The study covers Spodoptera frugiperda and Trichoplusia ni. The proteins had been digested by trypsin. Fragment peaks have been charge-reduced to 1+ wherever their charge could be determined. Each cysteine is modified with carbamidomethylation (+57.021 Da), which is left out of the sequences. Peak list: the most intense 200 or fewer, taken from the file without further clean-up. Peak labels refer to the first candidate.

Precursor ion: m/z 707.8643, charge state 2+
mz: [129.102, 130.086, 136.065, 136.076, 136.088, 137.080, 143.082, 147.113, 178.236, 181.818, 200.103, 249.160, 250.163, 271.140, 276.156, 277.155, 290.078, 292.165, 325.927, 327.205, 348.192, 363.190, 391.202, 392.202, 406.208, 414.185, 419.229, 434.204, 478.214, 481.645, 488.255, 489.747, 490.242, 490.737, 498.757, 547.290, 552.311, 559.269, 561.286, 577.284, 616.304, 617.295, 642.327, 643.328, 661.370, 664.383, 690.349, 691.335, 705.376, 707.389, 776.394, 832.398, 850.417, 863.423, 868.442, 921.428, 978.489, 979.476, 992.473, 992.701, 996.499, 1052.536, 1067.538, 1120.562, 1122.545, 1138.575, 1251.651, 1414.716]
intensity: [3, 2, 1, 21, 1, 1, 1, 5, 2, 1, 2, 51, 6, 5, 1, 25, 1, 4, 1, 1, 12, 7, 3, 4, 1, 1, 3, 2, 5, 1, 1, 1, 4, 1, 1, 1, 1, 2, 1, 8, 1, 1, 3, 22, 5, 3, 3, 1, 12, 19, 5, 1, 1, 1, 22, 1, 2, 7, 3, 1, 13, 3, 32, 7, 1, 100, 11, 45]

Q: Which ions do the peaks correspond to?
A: 1138.575 [y10]; 249.160 [a2]; 1414.716 [precursor]; 1067.538 [y9]; 277.155 [b2]; 868.442 [y7]; 136.076 [Imm-Y]; 996.499 [y8]; 348.192 [b3]; 705.376 [y6]; 1251.651 [y11]; 577.284 [y5]; 1120.562 [y10-18]; 363.190 [y3]; 979.476 [y8-17]; 250.163 [a2 M+1]; 147.113 [y1]; 478.214 [y4]; 271.140 [int AAQ]; 292.165 [int YK]; 490.242 [y8-17^2+]; 1052.536 [b9]; 419.229 [b4]; 129.102 [y1-18]; 434.204 [int AAQY]; 200.103 [int AQ]; 130.086 [y1-17]; 978.489 [y8-18]; 559.269 [y5-18]; 489.747 [y8-18^2+]; 143.082 [int AA]; 498.757 [y8^2+]; 561.286 [b10-18^2+]; 547.290 [b5]; 1122.545 [b10-17]; 137.080 [Imm-Y M+1]; 276.156 [y2]

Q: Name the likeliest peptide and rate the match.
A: YIAAQYKVDSEK, 99%

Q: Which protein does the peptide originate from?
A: Histone H1C-like (LOC113507344, A0A7E5X0Q8, Trichoplusia ni), residues 66 to 77.